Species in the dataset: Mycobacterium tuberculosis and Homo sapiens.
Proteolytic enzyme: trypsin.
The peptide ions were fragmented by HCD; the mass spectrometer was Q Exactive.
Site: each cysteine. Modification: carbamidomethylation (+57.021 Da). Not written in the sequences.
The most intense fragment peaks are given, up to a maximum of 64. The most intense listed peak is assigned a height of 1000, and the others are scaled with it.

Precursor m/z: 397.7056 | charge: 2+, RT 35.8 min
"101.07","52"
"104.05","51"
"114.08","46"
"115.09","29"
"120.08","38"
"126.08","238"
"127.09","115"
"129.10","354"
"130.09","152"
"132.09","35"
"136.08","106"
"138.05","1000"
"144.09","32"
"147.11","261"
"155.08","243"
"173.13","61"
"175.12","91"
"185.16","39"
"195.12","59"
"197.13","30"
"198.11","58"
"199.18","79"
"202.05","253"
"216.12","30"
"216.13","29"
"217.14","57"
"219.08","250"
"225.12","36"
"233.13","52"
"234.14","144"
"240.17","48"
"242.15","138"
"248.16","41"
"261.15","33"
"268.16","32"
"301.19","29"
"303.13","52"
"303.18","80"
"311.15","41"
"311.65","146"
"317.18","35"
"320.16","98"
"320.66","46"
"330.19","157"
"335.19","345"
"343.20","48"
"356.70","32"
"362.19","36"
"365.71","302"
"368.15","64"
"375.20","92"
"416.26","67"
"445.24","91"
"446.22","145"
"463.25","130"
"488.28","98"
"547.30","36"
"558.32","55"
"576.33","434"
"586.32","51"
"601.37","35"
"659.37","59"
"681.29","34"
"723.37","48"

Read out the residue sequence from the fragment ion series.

The precursor at m/z 397.7056, charge 2+, has a neutral mass of 793.397 Da.

Here is the y series, read from the C-terminus and starting from water plus a proton (19.018):
y1 147.11: +128.09 = K
y2 234.14: +87.03 = S
y3 335.19: +101.05 = T
y4 463.25: +128.06 = Q
y5 576.33: +113.08 = L/I
y6 723.37: +147.04 = M(+15.99)
Step from the final y ion to the whole peptide (MH+): 71.03 = A

It matches AM(+15.99)IQTSK, which is 793.400 Da by calculation. The steps do not tell L from I, so the letters chosen there are not shown by the ladders.

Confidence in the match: 0.99
Fragment annotation: y5 = 576.33 | y1-18 = 129.10 | y3 = 335.19 | p-64^2 = 365.71 | y1 = 147.11 | b2 = 219.08 | b2-64 = 155.08 | y6-64^2 = 330.19 | y1-17 = 130.09 | y4-17 = 446.22 | y2 = 234.14 | y4 = 463.25 | y4-18 = 445.24 | y6-64 = 659.37 | y5-18 = 558.32 | immonium Q = 101.07 | immonium M = 104.05 | y6 = 723.37 | int IQT = 343.20 | y6^2 = 362.19 | y3-18 = 317.18 | b3-64 = 268.16 | y2-18 = 216.13